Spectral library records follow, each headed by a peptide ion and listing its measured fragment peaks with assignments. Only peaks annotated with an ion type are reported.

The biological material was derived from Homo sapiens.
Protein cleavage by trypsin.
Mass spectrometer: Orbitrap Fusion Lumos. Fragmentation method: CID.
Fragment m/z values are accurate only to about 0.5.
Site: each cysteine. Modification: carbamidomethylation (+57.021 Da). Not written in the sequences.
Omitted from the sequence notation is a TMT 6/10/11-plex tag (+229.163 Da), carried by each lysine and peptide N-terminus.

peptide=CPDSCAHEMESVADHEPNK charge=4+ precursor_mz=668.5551
1043.00 <6> b16++
978.45 <3> b15++
920.36 <7> b6
909.79 <21> b14++
876.55 <3> y13++
852.46 <4> b13++
817.02 <2> b12++
807.98 <15> y12++ or b12-H2O++
767.43 <4> b11++
743.48 <9> y11++
723.86 <6> b10++
716.42 <6> y4
695.77 <100> b16+++
690.78 <15> y16+++
677.83 <2> y10++
652.73 <24> b15+++
602.26 <13> b3
593.82 <15> b8++
588.36 <12> y3 iso1
587.38 <77> y3
529.26 <8> b7++
490.36 <2> y2
427.22 <4> y5++
376.26 <6> y1
294.21 <2> y3++
Reliability: almost certain